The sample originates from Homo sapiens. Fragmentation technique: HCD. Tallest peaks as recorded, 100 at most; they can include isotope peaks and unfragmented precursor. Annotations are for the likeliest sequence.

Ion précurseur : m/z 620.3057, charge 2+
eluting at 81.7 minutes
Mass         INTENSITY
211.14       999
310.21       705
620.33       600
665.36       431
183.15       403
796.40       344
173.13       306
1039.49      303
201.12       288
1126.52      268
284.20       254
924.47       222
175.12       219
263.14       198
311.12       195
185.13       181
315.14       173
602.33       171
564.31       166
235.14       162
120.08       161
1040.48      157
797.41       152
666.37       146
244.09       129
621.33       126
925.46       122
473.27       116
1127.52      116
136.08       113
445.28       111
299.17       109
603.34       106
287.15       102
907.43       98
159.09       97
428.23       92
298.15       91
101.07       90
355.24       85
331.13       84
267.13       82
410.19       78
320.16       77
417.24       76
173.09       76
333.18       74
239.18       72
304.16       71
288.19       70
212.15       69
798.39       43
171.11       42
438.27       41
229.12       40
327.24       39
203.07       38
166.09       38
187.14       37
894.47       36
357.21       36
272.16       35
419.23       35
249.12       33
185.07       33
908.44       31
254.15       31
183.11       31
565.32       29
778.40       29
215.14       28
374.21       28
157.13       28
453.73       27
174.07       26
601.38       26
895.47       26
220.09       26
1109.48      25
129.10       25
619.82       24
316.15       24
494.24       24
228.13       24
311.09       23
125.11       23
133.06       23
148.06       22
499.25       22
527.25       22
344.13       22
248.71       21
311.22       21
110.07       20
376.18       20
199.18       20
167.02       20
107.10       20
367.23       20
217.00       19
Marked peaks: y1 +R 175.12, y2 +E 304.16, y3 +I 417.24, y4 +F 564.31, y5 +T 665.36, y6 +M 796.40, y7 +Q 924.47, y8 +D 1039.49, y9 +S 1126.52, b2 +LS 201.12, y6-H2O 778.40, y7-NH3 907.43, y7-H2O++ 453.73, y9-NH3 1109.48, b2-H2O 183.11, a2 173.13, SDQ internal 331.13, immonium Q 101.07, immonium F 120.08, y4 isotope 565.32, y5 isotope 666.37, y6 isotope 797.41, y7-NH3 isotope 908.44, y8 isotope 1040.48, y9 isotope 1127.52
Proposed peptide: LSDQMTFIER
How sure: 0.99
Mods: none
Calculated monoisotopic mass: 1238.5965 Da
Backbone bonds with an ion: 9 of 9
Organism: Homo sapiens
Observed mass: 1238.597 Da
Stretches of unproven order: none